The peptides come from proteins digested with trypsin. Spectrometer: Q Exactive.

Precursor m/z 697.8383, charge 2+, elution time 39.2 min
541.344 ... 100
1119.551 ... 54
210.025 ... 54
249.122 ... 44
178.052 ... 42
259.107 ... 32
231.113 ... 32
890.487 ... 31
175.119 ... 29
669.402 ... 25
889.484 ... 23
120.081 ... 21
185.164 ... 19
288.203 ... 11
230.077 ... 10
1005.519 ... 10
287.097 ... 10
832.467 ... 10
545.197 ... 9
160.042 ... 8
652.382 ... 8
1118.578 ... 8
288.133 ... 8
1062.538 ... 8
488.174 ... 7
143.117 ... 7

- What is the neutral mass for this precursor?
  The expression (m/z − 1.00728) × 2 evaluates to 1393.662 Da.

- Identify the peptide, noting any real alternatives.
  - EFGGDGYQPGVLR | confident

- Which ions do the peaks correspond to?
  541.344: y5, 249.122: a2, 259.107: b2-H2O, 175.119: y1, 669.402: y6, 889.484: y8, 120.081: imm(F), 288.203: y2, 230.077: int. GGD, 287.097: int. GGDG, 832.467: y7, 545.197: b6-H2O, 652.382: y6-NH3, 488.174: b5-H2O